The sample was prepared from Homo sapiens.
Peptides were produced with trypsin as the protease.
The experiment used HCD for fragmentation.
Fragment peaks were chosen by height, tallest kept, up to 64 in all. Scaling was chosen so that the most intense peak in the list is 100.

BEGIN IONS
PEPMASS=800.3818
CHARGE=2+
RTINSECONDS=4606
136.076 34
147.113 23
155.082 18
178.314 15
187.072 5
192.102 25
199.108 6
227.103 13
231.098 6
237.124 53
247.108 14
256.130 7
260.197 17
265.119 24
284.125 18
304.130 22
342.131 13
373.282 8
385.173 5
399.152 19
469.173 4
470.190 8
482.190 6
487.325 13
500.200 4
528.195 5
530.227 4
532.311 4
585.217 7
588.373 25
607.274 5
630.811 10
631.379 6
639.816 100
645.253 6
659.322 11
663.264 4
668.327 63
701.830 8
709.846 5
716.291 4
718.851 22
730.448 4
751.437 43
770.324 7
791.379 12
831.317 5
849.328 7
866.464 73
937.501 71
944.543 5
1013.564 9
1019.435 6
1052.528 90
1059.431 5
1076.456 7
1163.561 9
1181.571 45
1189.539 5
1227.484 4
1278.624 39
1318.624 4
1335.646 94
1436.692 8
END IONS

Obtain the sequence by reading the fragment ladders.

Given a precursor m/z of 800.3818 and a charge of 2+, the neutral mass equals 1598.749 Da.

y ions, from the C-terminus, starting at water plus a proton (19.018):
y1 147.113: +128.095 = K
y2 260.197: +113.084 = L/I
y3 373.282: +113.085 = L/I
y4 487.325: +114.043 = N
y5 588.373: +101.048 = T
y6 751.437: +163.064 = Y
y7 866.464: +115.027 = D
y8 937.501: +71.037 = A
y9 1052.528: +115.027 = D
y10 1181.571: +129.043 = E
y11 1278.624: +97.053 = P
y12 1335.646: +57.022 = G
y13 1436.692: +101.046 = T
Going from the last y ion to the whole peptide (MH+): 163.06 = Y

b series, read from the N-terminus, starting from a proton (1.007):
b2 265.119: +264.112 = a gap, perhaps T + Y
b(n) 663.264: +398.145 = a stretch that the mass alone does not identify
b(n) 849.328: +186.064 = a gap, perhaps W, or A + D, or E + G
b(n) 1227.484: +378.156 = a stretch that the mass alone does not identify
MH+ less water exceeds the last b ion by 354.26, corresponding to a stretch that the mass alone does not identify

Peptide match YTGPEDADYTNLIK; calc. mass 1598.746 Da. The steps do not tell L from I, so the letters chosen there are not shown by the ladders.

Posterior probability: 0.99
Peak labels: 136.076: imm(Y); 147.113: y1; 155.082: GP internal; 187.072: DA internal; 199.108: PE-CO internal; 227.103: PE internal; 237.124: a2; 247.108: b2-H2O; 256.130: TGP internal; 260.197: y2; 265.119: b2; 284.125: GPE internal; 304.130: b3-H2O; 342.131: PED internal; 373.282: y3; 385.173: TGPE internal; 399.152: GPED internal; 487.325: y4; 528.195: PEDAD internal; 530.227: b5-H2O; 588.373: y5; 630.811: y11-H2O²⁺; 639.816: y11²⁺; 645.253: b6-H2O; 659.322: y12-H2O²⁺; 663.264: b6; 668.327: y12²⁺; 709.846: y13-H2O²⁺; 716.291: b7-H2O; 718.851: y13²⁺; 751.437: y6; 791.379: precursor-H2O²⁺; 831.317: b8-H2O; 849.328: b8; 866.464: y7; 937.501: y8; 1052.528: y9; 1163.561: y10-H2O; 1181.571: y10; 1227.484: b11; 1278.624: y11; 1318.624: y12-NH3; 1335.646: y12; 1436.692: y13